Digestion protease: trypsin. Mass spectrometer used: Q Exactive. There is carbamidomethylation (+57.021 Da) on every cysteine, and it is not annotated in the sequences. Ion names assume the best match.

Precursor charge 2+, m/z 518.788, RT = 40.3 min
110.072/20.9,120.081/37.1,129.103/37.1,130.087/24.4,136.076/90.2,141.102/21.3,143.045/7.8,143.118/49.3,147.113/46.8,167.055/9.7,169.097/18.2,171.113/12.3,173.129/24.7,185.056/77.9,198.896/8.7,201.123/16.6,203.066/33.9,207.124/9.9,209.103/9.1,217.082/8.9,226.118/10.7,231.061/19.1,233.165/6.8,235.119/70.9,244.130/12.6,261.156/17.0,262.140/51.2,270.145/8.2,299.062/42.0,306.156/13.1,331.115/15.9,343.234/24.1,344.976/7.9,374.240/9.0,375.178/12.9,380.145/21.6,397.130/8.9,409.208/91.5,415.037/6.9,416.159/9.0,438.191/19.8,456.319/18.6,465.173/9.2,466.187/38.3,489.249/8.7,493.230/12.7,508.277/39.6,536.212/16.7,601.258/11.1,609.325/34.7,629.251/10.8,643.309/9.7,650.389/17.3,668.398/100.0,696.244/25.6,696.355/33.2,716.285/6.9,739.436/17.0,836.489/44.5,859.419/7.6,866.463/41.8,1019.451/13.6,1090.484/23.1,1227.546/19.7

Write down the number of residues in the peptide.
9 amino acid residues.

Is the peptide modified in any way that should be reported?
None to report.

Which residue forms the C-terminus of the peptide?
Lysine, i.e. K.

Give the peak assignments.
y1-H2O at 129.103, y1-NH3 at 130.087, imm. Y at 136.076, a2 at 143.118, y1 at 147.113, b2 at 171.113, y2-NH3 at 244.130, y2 at 261.156, y3 at 374.240, y5 at 650.389, y7 at 866.463

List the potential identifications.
{"AVSEYLLNK": "near certain"}
Looks chimeric with: DDPHACYSTVFDK, 3+, precursor 518.89. Ions: b2 at 231.061, y2 at 262.140, y3 at 409.208, b4 at 465.173, y4 at 508.277, b5 at 536.212, y5 at 609.325, b6 at 696.244, y6 at 696.355, y7 at 859.419, y8 at 1019.451, y9 at 1090.484, y10 at 1227.546